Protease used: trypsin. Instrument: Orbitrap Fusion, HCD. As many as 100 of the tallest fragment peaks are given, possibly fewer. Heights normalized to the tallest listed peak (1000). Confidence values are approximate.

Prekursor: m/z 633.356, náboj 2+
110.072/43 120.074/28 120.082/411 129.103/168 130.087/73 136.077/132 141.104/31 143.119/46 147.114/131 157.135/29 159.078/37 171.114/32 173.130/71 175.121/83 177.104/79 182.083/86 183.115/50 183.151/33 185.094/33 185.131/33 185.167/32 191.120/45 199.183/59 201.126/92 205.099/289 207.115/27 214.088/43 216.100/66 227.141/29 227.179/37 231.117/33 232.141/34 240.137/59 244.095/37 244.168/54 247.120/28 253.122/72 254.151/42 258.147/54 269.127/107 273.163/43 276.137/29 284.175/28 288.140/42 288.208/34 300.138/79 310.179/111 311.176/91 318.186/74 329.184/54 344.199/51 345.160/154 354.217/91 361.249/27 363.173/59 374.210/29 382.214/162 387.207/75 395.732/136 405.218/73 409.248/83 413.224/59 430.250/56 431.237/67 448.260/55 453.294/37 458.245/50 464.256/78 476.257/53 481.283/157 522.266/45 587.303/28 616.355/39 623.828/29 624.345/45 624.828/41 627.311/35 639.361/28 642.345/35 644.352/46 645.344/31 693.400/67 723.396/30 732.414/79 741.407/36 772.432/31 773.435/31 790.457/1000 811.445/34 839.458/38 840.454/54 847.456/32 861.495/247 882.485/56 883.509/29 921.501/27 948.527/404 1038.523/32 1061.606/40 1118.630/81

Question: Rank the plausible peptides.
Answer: FGLSAPGNLVYK
Confidence: secure

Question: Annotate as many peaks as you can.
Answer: 147.114 y1; 310.179 y2; 409.248 y3; 693.400 y6; 790.457 y7; 395.732 y7^2; 861.495 y8; 948.527 y9; 1061.606 y10; 1118.630 y11; 205.099 b2; 318.186 b3; 405.218 b4; 476.257 b5; 129.103 y1-18; 130.087 y1-17; 773.435 y7-17; 387.207 b4-18; 458.245 b5-18; 839.458 b9-18; 177.104 a2; 448.260 a5; 624.345 parent-18^2; 143.119 GL-28 internal; 159.078 SA internal; 171.114 GL internal; 173.130 LS-28 internal; 183.115 LS-18 internal; 201.126 LS internal; 240.137 GLS-18 internal; 258.147 GLS internal; 269.127 PGN internal; 329.184 GLSA internal; 382.214 PGNL internal; 481.283 PGNLV internal; 644.352 PGNLVY internal; 120.082 imm F; 136.077 imm Y